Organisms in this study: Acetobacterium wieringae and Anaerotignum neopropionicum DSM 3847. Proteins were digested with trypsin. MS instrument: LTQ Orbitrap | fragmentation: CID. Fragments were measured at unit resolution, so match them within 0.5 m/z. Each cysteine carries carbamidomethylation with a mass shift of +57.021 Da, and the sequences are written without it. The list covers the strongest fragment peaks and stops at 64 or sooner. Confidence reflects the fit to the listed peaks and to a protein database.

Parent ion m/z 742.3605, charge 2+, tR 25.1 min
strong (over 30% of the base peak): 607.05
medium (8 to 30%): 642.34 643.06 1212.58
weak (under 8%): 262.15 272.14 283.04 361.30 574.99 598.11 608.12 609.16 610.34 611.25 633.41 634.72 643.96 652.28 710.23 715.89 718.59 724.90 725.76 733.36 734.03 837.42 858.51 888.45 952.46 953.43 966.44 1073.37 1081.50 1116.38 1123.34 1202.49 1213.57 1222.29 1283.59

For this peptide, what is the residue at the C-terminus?
Arginine [R].

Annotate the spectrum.
262.15 [y2 +SR]; 952.46 [y8]; 1212.58 [y10 +PY]; 607.05 [y10++]; 642.34 [y11++ +A]; 733.36 [p-H2O++]; 953.43 [y8 M+1]; 1213.57 [y10 M+1]

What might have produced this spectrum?
SLAPYSM(ox)DEIVSR, 99%

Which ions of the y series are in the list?
y2, y8, y10 and y11.

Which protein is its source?
Ferrous iron transport protein B (feoB_2, A0A1F2PGX5, Acetobacterium wieringae), residues 61 to 73; number of other genes with the same peptide: 1.